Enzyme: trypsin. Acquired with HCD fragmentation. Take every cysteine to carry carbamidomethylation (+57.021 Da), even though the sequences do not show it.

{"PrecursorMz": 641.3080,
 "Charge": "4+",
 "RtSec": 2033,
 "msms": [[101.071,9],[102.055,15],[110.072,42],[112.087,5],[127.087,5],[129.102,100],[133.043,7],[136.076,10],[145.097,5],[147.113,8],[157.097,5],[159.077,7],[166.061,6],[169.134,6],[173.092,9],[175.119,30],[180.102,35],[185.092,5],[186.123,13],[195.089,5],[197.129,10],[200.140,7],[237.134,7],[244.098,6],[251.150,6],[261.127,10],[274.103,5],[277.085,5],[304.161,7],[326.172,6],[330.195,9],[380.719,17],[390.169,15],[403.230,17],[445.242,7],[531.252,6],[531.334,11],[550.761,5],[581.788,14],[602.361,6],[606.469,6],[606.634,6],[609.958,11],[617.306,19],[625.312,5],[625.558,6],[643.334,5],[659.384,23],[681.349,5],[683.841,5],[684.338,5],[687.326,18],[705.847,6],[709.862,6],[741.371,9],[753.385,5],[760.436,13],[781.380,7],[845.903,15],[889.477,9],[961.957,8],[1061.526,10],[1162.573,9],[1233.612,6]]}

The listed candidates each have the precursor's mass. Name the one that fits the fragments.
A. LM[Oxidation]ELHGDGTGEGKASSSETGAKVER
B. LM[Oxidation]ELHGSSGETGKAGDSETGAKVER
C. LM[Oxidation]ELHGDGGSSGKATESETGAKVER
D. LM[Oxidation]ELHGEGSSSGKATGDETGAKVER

Option D, LM[Oxidation]ELHGEGSSSGKATGDETGAKVER.

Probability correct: 99%
Annotated peaks: imm. E (102.055), imm. H (110.072), imm. R-NH3 (112.087), AT-CO internal (145.097), TG internal (159.077), AT internal (173.092), y1 (175.119), GK internal (186.123), HG internal (195.089), b2-CH4SO (197.129), KA internal (200.140), LH internal (251.150), b2 (261.127), EGS internal (274.103), M[Oxidation]E internal (277.085), y2 (304.161), b3-CH4SO (326.172), y6++ (330.195), y7++ (380.719), b3 (390.169), y3 (403.230), y8++ (445.242), y11++ (581.788), y5 (602.361), y12++ (617.306), p-CH4SO++++ (625.312), p-CH4SO++++ M+1 (625.558), y6 (659.384), y13++ (681.349), y21+++ (687.326), y14++ (709.862), y15++ (753.385), y7 (760.436), y8 (889.477), y20++ (961.957), y10 (1061.526), y11 (1162.573), y12 (1233.612)